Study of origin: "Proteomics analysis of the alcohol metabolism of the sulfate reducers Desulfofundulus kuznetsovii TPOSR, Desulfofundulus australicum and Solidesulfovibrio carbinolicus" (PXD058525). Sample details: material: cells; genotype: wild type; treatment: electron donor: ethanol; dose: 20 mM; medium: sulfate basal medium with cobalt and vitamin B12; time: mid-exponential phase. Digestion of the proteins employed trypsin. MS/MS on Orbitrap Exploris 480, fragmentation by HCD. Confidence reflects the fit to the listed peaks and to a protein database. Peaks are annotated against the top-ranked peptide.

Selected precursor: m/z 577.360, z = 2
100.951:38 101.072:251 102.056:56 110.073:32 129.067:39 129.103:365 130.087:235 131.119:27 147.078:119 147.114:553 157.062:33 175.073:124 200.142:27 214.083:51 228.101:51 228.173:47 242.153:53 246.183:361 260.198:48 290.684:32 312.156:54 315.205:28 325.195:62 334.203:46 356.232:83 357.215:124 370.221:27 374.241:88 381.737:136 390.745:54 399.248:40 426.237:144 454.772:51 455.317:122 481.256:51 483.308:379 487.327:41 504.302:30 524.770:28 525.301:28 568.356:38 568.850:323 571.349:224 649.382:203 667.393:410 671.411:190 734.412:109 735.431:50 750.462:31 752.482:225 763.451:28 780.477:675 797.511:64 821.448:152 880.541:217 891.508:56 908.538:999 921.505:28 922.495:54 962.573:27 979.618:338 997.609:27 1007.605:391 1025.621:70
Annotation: 147.114 y1 | 246.183 y2 | 374.241 y3 | 487.327 y4 | 671.411 y6 | 997.609 y9 | 370.221 b3 | 483.308 b4 | 290.684 b5(2+) | 667.393 b6 | 334.203 b6(2+) | 780.477 b7 | 390.745 b7(2+) | 908.538 b8 | 454.772 b8(2+) | 1007.605 b9 | 504.302 b9(2+) | 129.103 y1-H2O | 130.087 y1-NH3 | 228.173 y2-H2O | 356.232 y3-H2O | 357.215 y3-NH3 | 649.382 b6-H2O | 325.195 b6-H2O(2+) | 763.451 b7-NH3 | 381.737 b7-H2O(2+) | 891.508 b8-NH3 | 752.482 a7 | 880.541 a8 | 568.356 parent-H2O(2+) | 568.850 parent-NH3(2+) | 242.153 internal LQ | 426.237 internal PSLQ | 101.072 imm Q
Possible identities: {"RVNIPSLQVK": 0.99}
Chemical formula: C51H92N16O14
Calculated monoisotopic mass: 1152.6979 Da
Matched intensity: 76%
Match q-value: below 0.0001
From protein: Small ribosomal subunit protein uS4 (rpsD, A0A4P6HSP9)
Measured neutral mass: 1152.705 Da
Likely co-fragmented peptide: SSGTSYPDVLK, 2+, precursor 577.29. Ions: 175.073 b2 | 260.198 y2 | 571.349 y5 | 734.412 y6 | 821.448 y7 | 922.495 y8